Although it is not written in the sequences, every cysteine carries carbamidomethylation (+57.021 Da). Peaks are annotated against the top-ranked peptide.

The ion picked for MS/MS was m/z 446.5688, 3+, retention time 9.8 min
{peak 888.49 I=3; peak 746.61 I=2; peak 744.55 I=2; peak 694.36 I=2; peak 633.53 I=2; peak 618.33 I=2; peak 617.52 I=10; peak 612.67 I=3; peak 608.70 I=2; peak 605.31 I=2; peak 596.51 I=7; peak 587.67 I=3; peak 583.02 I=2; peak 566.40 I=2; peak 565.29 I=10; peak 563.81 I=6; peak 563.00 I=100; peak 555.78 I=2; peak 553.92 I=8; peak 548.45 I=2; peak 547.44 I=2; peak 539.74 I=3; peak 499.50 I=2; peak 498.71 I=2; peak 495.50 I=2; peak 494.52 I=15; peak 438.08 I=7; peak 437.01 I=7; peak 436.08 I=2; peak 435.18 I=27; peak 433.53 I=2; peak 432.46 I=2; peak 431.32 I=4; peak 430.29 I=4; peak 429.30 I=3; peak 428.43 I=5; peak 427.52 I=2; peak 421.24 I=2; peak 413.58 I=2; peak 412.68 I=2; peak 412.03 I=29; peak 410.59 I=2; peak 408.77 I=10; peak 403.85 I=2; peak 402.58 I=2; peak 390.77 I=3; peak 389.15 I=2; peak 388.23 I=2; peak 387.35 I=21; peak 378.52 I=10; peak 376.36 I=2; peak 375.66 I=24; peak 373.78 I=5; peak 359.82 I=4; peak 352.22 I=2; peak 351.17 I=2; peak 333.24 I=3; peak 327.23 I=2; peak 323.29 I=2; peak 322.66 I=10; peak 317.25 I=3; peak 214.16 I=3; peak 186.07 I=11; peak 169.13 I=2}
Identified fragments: 322.66 [y6^2+] | 387.35 [y7^2+] | 888.49 [y8] | 494.52 [y9^2+] | 563.00 [y10^2+] | 375.66 [y10^3+] | 408.77 [y11^3+] | 214.16 [b2] | 351.17 [b3] | 565.29 [b5] | 694.36 [b6] | 376.36 [b7^2+] | 539.74 [b10^2+] | 596.51 [b11^2+] | 333.24 [b3-H2O] | 186.07 [a2] | 378.52 [y7-H2O^2+ or y7-NH3^2+] | 566.40 [b5 iso1]
Proposed peptide: NVHVDEGGNRIK - 0.99
Molecular formula: C55H92N20O19
Mass error: -0.1 ppm
Matched intensity: 56%
Bonds covered: 9 of 11
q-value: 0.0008
Taxon: Bacillus subtilis
Precursor neutral mass: 1336.685 Da
Order not shown by the fragments: G8-R10

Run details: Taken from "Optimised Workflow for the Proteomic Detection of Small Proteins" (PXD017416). The material is from Bacillus subtilis subsp. subtilis str. 168. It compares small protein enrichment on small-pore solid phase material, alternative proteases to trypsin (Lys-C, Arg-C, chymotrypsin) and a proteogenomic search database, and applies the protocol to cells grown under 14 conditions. Recorded for this sample: strain: 168 trp+; material: cells (intracellular proteins); extract: Lys-C digest; method: LTQ Orbitrap Elite, CID. Protein digestion was performed with trypsin. MS/MS fragmentation: CID. Fragments were measured at unit resolution, so match them within 0.5 m/z.